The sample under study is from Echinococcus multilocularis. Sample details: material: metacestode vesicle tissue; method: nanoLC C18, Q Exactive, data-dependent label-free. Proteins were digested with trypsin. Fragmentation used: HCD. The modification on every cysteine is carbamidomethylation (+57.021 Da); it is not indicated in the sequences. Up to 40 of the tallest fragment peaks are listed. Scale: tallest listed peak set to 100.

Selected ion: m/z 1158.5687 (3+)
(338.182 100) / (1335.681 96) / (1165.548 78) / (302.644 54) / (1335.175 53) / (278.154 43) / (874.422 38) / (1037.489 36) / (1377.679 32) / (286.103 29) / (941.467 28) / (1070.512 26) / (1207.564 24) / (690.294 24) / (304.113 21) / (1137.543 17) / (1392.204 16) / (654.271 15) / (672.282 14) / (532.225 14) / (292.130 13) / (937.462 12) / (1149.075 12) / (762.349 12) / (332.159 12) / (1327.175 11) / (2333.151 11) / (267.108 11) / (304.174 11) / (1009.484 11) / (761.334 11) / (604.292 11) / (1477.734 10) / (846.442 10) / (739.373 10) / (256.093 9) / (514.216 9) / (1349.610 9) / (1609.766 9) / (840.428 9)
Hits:
1. FRCPEALYQPSFLGMEAVGIHETTFNSIMK - 0.90
Chemical formula: C156H237N39O45S3 | Calculated mass: 3472.6618 Da | Bond coverage: 15 of 29 | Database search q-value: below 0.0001 | Neutral mass: 3472.684 Da | Stretches of unproven order: F1-R2, C3-E5, P10-S11, F12-L13, G14-V18, G19-I20, F25-I28, M29-K30
Annotated peaks:
267.108  internal-HE
278.154  y2
304.174  b2
332.159  internal-PSF
604.292  y10^2
672.282  b5-H2O
690.294  b5
739.373  y6
761.334  b6
840.428  y7
874.422  b7
941.467  y8
1009.484  a8
1037.489  b8
1070.512  y9
1137.543  a9
1165.548  b9
1207.564  y10
1349.610  b11
1377.679  y12
1609.766  b13